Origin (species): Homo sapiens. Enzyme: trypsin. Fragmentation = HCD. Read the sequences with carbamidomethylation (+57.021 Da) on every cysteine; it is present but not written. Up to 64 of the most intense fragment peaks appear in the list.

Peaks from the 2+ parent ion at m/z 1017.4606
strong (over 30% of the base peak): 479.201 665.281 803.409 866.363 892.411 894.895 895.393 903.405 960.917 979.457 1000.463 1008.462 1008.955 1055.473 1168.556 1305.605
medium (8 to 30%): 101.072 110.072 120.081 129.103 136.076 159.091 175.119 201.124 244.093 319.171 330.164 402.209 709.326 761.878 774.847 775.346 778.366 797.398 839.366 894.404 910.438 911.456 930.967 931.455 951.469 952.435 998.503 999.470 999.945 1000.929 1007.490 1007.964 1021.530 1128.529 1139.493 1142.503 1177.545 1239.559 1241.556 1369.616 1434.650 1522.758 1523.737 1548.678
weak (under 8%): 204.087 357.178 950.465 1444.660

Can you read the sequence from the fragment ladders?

Precursor at m/z 1017.4606 and 2+, hence neutral mass 2032.907 Da.

y series from the C-terminal end, starting value H2O + H+ (19.018):
y1 175.119: +156.101 = R
y3 319.171: +144.052 = a gap, perhaps G + S
y4 479.201: +160.030 = C(+57.02)
y5 665.281: +186.080 = W
y6 778.366: +113.085 = L/I
y7 892.411: +114.045 = N
y8 1055.473: +163.062 = Y
y9 1168.556: +113.083 = L/I
y10 1305.605: +137.049 = H
y11 1434.650: +129.045 = E
y12 1548.678: +114.028 = N
Taking the last y ion from MH+ leaves 485.24 = a stretch that the mass alone does not identify

b series read N-terminus first; origin at a proton (1.007):
b ion 357.178: +356.171 = a stretch that the mass alone does not identify
b ion 866.363: +509.185 = a stretch that the mass alone does not identify
b ion 979.457: +113.094 = L/I
b ion 1142.503: +163.046 = Y
b ion 1369.616: +227.113 = a gap, perhaps L/I + N, or Q + V

The complement of y 1548.678 lies 129.07 from b 357.178: E

These singly charged ions give only part of the sequence: [356.171 Da]ENEHLYNLWC[144.052 Da]R. L stands for leucine or isoleucine, which have the same mass.

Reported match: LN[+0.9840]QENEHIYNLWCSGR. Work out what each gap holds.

356.171: LN[+0.9840]Q, 356.170 by calculation
144.052: SG, 144.053 by calculation
Whole peptide: calculated 2032.906 Da, measured 2032.907.

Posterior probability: 0.98
Peak labels: 101.072 [Q immonium] | 110.072 [H immonium] | 136.076 [Y immonium] | 159.091 [W immonium] | 175.119 [y1] | 201.124 [a2] | 244.093 [int. N[+0.9840]Q] | 319.171 [y3] | 357.178 [b3] | 479.201 [y4] | 665.281 [y5] | 709.326 [y11-NH3 2+] | 774.847 [y12 2+] | 775.346 [y12 2+ isotope] | 778.366 [y6] | 839.366 [y13 2+] | 866.363 [b7] | 892.411 [y7] | 894.404 [y14-H2O 2+] | 894.895 [y14-NH3 2+] | 895.393 [y14-NH3 2+ isotope] | 903.405 [y14 2+] | 960.917 [y15 2+] | 979.457 [b8] | 1008.462 [precursor-H2O 2+] | 1008.955 [precursor-NH3 2+] | 1055.473 [y8] | 1142.503 [b9] | 1168.556 [y9] | 1305.605 [y10] | 1369.616 [b11] | 1434.650 [y11] | 1548.678 [y12]